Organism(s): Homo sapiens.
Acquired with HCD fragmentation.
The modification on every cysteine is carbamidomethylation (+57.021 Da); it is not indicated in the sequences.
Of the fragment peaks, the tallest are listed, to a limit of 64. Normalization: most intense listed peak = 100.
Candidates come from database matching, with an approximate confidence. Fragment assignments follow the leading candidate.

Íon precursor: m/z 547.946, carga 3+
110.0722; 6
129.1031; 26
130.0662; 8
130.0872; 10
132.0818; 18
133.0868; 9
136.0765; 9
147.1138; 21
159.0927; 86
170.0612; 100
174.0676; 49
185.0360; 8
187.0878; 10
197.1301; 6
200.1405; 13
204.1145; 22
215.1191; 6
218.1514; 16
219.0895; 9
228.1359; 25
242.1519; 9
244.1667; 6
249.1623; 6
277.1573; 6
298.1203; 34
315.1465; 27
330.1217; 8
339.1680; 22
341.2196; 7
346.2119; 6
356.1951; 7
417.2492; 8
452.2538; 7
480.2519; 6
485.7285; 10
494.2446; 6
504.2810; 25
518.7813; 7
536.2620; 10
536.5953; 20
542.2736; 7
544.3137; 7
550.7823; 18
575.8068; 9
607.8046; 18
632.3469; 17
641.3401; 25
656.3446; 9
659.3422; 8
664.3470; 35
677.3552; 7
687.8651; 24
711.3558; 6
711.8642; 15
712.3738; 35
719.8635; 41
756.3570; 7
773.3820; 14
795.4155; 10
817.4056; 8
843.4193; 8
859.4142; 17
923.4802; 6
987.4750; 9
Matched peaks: y1 +K = 147.1138; y2 +A = 218.1514; y3 +Q = 346.2119; y4 +A = 417.2492; y5 +S = 504.2810; y6 +H = 641.3401; y7 +A = 712.3738; y8 +M[Oxidation] = 859.4142; y9 +Q = 987.4750; y9++ = 494.2446; y10++ +L = 550.7823; y11++ +N = 607.8046; y12++ +L = 664.3470; b2 +WQ = 315.1465; b4 +LN = 542.2736; y1-H2O = 129.1031; y1-NH3 = 130.0872; y2-H2O = 200.1405; y8-CH4SO = 795.4155; y9-CH4SO = 923.4802; y9-NH3++ = 485.7285; y10-CH4SO++ = 518.7813; y11-CH4SO++ = 575.8068; y12-CH4SO++ = 632.3469; y13-NH3++ = 719.8635; b2-NH3 = 298.1203; internal-LN = 228.1359; internal-QL = 242.1519; internal-LNL = 341.2196; internal-QLN = 356.1951; imm(H) = 110.0722; imm(W) = 159.0927
Shortlist:
- WQLNLQM[Oxidation]AHSAQAK	99%
Calculated mass: 1640.8093 Da | Bond coverage: 12 of 13 | Protein: COMM domain-containing protein 10 (COMMD10, Q9Y6G5) | Protein positions: 139-152 | Precursor neutral mass: 1640.816 Da | Residues the ladder does not order: W1-Q2